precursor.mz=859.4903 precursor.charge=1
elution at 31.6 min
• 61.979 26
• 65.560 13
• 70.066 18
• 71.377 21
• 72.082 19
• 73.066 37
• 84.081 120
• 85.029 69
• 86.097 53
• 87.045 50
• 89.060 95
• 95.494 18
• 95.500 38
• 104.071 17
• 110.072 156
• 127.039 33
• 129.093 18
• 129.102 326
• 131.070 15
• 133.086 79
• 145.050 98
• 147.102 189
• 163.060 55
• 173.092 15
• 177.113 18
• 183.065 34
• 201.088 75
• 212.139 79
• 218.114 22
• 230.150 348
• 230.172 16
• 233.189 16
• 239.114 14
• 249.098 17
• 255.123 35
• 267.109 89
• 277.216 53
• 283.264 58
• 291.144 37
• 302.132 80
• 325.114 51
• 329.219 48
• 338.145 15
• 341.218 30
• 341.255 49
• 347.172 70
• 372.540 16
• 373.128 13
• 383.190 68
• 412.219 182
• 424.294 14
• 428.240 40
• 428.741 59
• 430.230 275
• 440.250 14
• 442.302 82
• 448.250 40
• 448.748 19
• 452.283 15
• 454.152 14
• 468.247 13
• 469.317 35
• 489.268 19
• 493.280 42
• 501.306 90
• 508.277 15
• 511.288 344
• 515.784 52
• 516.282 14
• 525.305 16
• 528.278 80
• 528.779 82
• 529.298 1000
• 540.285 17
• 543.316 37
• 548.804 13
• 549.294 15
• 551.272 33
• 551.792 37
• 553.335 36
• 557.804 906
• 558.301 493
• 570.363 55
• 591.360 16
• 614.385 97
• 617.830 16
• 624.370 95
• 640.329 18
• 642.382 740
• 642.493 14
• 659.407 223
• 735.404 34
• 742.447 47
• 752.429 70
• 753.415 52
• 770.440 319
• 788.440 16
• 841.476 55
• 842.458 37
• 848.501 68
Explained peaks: {"529.298": "b5", "642.382": "b6", "230.150": "internal-TK", "511.288": "b5-H2O", "770.440": "b7", "430.230": "b4", "659.407": "y6", "412.219": "b4-H2O", "84.081": "imm(K-NH3)", "614.385": "a6", "624.370": "b6-H2O", "501.306": "a5", "442.302": "internal-TKVL", "302.132": "b3", "212.139": "internal-TK-H2O", "201.088": "b2", "752.429": "b7-H2O", "841.476": "precursor-H2O", "86.097": "imm(L/I)", "753.415": "b7-NH3", "341.255": "internal-KVL", "329.219": "internal-TKV", "742.447": "a7", "842.458": "precursor-NH3", "469.317": "internal-KVLQ", "341.218": "internal-VLQ", "218.114": "y2", "72.082": "imm(V)", "788.440": "y7", "173.092": "a2"}
Plausible peptides:
1. AETKVLQA (confidence 99%)
Modifications: none
Calculated mass: 858.4811 Da
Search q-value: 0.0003
From protein: Protein ZNRD2 (ZNRD2, O60232)
Residues: 19-26
Species: Homo sapiens
Measured neutral mass: 858.483 Da
Residues whose order the peaks leave open: none

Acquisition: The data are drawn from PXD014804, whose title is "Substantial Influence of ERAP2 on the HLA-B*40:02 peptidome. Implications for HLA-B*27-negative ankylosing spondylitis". Origin (species): Homo sapiens. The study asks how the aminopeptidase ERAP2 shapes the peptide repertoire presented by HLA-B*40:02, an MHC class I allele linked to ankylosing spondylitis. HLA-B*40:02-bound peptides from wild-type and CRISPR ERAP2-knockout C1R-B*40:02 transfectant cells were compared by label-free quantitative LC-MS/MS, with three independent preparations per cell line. Conditions of this sample: strain: HMy2.C1R transfected with HLA-B*40:02; material: B lymphoblastoid cells; extract: HLA class I-bound peptides (W6/32 immunoaffinity, acid elution). There was no protease digestion in this experiment. The fragmentation method was HCD, and the measurements were made on Q Exactive.